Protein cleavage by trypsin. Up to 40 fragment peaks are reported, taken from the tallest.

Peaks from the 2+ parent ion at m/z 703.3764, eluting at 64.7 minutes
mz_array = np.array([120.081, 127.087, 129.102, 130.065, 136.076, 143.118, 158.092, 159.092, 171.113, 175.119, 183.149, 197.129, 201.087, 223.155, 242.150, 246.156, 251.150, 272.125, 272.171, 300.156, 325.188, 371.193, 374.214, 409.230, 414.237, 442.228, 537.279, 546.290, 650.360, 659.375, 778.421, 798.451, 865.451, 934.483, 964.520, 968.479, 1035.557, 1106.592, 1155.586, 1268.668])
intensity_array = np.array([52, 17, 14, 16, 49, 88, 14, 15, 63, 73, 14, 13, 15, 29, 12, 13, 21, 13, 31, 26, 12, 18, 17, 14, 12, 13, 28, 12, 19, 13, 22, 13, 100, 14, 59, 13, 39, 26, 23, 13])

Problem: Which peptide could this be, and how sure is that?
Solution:
1) GIEAAVSQLYQAR (confidence 99%)

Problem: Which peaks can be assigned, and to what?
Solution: 136.076: immonium Y, 143.118: a2, 158.092: y1-NH3, 171.113: b2, 175.119: y1, 201.087: internal EA, 242.150: internal QL, 246.156: y2, 272.125: internal EAA, 300.156: b3, 371.193: b4, 374.214: y3, 414.237: a5, 442.228: b5, 537.279: y4, 650.360: y5, 778.421: y6, 865.451: y7, 964.520: y8, 1035.557: y9, 1106.592: y10

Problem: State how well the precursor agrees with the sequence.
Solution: The calculated m/z is 703.3753, so the error is +1.5 ppm.